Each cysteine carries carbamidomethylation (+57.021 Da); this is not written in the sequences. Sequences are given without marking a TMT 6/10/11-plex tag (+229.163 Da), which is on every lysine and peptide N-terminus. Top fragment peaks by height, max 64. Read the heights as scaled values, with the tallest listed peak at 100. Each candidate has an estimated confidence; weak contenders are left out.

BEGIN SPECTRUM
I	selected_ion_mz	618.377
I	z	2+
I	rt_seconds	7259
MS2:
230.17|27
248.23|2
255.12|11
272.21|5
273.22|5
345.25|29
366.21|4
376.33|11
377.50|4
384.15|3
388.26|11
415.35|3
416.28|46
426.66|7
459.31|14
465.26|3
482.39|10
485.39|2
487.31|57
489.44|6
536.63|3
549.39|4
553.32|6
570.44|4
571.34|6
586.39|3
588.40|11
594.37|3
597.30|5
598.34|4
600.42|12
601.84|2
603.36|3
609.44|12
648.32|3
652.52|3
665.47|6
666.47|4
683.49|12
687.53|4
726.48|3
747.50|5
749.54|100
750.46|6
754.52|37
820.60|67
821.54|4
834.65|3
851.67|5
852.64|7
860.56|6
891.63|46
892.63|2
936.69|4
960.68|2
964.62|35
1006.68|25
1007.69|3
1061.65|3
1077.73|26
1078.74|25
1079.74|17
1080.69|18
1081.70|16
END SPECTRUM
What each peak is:
272.21	y2
482.39	y4
553.32	y5
652.52	y6
749.54	y7
820.60	y8
416.28	b1
487.31	b2
683.49	b4
754.52	b5
851.67	b6
964.62	b7
1061.65	b8
255.12	y2-NH3
465.26	y4-NH3
665.47	b4-H2O
388.26	a1
459.31	a2
726.48	a5
936.69	a7
609.44	parent-H2O(2+)
750.46	y7 iso1
821.54	y8 iso1
Putative peptide: WAPVAPLPR, 99%
Elemental formula: C57[13C]4H95N14[15N]O12
Explained intensity: 55%
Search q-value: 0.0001
Taxon: Homo sapiens
Residues the ladder does not order: none

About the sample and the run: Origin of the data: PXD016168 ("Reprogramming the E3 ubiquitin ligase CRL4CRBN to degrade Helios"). Sample origin: Homo sapiens. Recorded for this sample: run type: fraction series; strain: Jurkat; material: cells; health: T-cell acute lymphoblastic leukemia cell line; time: 4 hours; tmt channels: vehicle (DMSO) x3, ALV1 1 µM, ALV2 1 µM; fraction: 21. Protease: trypsin. Instrument and fragmentation method: Orbitrap Fusion Lumos, CID. The fragment scans are low resolution (about ±0.5 m/z).